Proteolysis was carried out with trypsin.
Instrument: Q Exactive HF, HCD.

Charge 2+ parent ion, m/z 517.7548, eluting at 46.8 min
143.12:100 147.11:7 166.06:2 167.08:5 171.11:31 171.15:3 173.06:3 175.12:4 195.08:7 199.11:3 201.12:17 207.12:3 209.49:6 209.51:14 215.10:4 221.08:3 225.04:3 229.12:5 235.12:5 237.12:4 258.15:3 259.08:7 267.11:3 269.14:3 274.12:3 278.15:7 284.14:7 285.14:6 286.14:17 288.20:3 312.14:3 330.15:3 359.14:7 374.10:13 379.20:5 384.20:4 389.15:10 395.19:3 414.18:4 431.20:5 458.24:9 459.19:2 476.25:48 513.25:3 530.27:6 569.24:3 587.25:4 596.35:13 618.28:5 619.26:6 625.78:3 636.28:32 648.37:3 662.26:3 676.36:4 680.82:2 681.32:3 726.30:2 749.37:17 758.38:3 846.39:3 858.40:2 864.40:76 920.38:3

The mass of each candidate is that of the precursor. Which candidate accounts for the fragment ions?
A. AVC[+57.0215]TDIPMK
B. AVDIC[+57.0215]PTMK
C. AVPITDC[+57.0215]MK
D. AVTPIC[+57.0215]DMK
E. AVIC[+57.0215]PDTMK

Best fit: B

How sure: 99%
Peak labels: y1 at 147.11, y2 at 278.15, y3 at 379.20, y4 at 476.25, y5 at 636.28, y6 at 749.37, y7 at 864.40, b2 at 171.11, b3 at 286.14, y4-H2O at 458.24, y5-H2O at 618.28, y5-NH3 at 619.26, y7-H2O at 846.39, a2 at 143.12, a3 at 258.15, PT internal at 199.11, DI-CO internal at 201.12, VD internal at 215.10, DI internal at 229.12, IC[+57.0215] internal at 274.12, PTM-H2O internal at 312.14, PTM internal at 330.15, C[+57.0215]PT internal at 359.14, DIC[+57.0215] internal at 389.15